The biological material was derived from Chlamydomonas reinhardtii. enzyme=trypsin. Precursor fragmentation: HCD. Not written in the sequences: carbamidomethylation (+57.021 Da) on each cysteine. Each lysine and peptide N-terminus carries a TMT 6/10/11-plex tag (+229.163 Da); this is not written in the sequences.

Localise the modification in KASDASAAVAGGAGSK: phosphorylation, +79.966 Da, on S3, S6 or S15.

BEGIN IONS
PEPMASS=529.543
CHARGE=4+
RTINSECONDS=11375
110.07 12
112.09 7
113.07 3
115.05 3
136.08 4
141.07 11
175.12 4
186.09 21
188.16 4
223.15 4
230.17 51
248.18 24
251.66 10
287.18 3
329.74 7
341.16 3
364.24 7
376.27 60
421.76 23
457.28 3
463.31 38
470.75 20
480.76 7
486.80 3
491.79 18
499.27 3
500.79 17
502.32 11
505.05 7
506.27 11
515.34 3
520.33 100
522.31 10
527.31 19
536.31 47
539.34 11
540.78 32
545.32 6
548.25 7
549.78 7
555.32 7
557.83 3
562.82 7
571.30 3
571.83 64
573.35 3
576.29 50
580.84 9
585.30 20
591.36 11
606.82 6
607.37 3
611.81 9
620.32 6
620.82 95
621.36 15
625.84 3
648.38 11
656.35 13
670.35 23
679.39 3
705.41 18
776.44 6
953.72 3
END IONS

Localized to S3: KAS(+79.97)DASAAVAGGAGSK. For b4 2+ at 470.75 and b5 2+ at 506.27, S3 gives a match and placement on S6 gives none. Checked against y2 at 463.31, y3 at 520.33 and b8 2+ at 620.82: S3 fits, no fit for S15.

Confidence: very high
Fragment ions: 520.33: y3, 620.82: b8 2+, 571.83: b8-H3PO4 2+, 376.27: y1, 230.17: whole tag, 576.29: b7-H2O 2+, 536.31: b7-H3PO4 2+, 463.31: y2, 540.78: b6-H2O 2+, 421.76: b4-H3PO4 2+, 670.35: b9 2+, 186.09: AGG internal, 585.30: b7 2+, 470.75: b4 2+, 705.41: y6, 500.79: b6-H3PO4 2+, 621.36: b9-H3PO4 2+, 502.32: y3-H2O, 506.27: b5 2+, 591.36: y4, 648.38: y5, 251.66: y3-H2O 2+, 611.81: b8-H2O 2+, 364.24: b3-H3PO4 2+, 549.78: b6 2+, 505.05: p-H3PO4 4+, 329.74: b2 2+, 776.44: y7, 223.15: y2-H2O 2+, 457.28: b5-H3PO4 2+, 573.35: y4-H2O, 287.18: y4-H2O 2+, 115.05: GG internal